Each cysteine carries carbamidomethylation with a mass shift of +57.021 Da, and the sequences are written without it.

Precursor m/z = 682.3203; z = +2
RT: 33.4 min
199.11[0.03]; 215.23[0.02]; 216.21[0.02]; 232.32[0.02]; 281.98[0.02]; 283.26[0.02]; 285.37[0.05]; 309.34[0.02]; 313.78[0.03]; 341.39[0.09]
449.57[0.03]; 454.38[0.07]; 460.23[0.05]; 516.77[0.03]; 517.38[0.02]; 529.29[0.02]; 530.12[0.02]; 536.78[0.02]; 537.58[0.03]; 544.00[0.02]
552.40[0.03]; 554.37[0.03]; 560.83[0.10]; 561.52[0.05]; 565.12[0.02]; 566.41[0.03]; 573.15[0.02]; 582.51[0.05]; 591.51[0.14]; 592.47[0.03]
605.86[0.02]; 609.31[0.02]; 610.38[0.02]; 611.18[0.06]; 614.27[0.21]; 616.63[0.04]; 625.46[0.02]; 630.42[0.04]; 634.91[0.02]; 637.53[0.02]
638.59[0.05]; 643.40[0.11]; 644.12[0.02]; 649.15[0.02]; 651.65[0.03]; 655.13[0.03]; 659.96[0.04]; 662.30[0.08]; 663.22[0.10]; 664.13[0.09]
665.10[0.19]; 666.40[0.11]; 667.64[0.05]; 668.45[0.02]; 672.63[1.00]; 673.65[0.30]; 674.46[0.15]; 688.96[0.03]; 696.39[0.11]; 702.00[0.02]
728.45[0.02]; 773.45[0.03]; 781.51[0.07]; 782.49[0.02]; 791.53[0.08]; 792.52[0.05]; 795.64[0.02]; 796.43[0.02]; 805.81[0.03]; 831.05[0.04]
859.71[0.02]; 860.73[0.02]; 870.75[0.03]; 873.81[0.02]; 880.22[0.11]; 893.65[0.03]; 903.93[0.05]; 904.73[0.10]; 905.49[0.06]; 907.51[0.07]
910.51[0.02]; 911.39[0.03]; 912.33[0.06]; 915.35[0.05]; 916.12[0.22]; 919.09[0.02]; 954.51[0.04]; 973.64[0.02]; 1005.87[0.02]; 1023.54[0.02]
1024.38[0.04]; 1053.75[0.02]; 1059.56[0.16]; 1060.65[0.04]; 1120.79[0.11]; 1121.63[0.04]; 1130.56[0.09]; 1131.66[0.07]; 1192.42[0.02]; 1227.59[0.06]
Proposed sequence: NESELEAHLCR(+6) [99%]
Molecular formula: C48[13C]6H88N18O21S; Monoisotopic mass: 1362.6293 Da; Intensity explained: 14%; Bond coverage: 6 of 10; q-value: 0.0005; Protein: Cytoskeleton-associated protein 5 (Ckap5, A2AGT5); Organism: Mus musculus; Measured neutral mass: 1362.626 Da; Residues whose order the peaks leave open: N1-E2, S3-E4, E6-A7, C10-R11
Marked peaks:
y2	341.39
y3	454.38
y4	591.51
y6	791.53
y7	904.73
y9	1120.79
y9++	560.83
b4	460.23
b8	910.51
b9	1023.54
y4 M+1	592.47
y9 M+1	1121.63

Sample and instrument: Material from Mus musculus was analysed. Sample details: strain: TtT/GF; material: cultured cells; silac mix: vehicle (light) and TGFβ (heavy); fraction: fraction 5. Proteins were digested with trypsin. Measured on LTQ Orbitrap. Fragment m/z values are accurate only to about 0.5.